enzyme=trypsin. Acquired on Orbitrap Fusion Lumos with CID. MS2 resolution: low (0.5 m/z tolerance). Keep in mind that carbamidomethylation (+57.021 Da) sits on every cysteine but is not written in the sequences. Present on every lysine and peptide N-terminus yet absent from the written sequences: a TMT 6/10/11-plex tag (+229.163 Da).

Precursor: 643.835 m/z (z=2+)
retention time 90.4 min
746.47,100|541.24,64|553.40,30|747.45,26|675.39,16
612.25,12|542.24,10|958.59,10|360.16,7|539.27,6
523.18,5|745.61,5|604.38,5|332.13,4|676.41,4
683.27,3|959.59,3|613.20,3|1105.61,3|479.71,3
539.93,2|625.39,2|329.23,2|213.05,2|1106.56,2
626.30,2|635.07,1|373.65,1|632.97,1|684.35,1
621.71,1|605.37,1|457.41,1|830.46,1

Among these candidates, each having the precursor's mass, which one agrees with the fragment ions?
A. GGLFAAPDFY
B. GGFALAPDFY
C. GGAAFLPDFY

Option A, GGLFAAPDFY. Count the b and y ions that match: 11 for A, 7 for B and 6 for C.

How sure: confident, 99%
Peak assignments: 329.23 [y2] | 523.18 [y4-H2O] | 541.24 [y4] | 542.24 [y4 M+1] | 604.38 [b4] | 605.37 [b4 M+1] | 612.25 [y5] | 613.20 [y5 M+1] | 675.39 [b5] | 676.41 [b5 M+1] | 683.27 [y6] | 684.35 [y6 M+1] | 746.47 [b6] | 747.45 [b6 M+1] | 958.59 [b8] | 959.59 [b8 M+1] | 1105.61 [b9] | 1106.56 [b9 M+1]